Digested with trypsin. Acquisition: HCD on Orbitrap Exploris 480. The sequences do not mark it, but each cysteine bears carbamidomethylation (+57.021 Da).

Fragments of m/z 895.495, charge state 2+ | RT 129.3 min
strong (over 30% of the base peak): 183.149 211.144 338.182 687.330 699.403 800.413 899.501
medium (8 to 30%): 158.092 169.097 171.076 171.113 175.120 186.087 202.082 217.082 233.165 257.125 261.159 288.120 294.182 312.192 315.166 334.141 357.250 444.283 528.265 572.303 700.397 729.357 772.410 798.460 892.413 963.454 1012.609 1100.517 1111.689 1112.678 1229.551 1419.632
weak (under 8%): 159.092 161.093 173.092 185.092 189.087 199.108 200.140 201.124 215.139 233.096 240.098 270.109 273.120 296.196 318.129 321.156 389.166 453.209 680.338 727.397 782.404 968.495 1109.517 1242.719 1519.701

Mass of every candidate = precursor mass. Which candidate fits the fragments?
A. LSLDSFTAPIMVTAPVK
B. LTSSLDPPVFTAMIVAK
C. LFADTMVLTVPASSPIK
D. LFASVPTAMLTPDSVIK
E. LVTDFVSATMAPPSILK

The answer is C. The counts of b and y ions that match are 1 for A, 1 for B, 8 for C, 1 for D and 0 for E.

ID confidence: 0.99
Identified fragments: a2 233.165, b2 261.159, y3 357.250, y4 444.283, y7 699.403, y8 798.460, y10 1012.609, y11 1111.689, y12 1242.719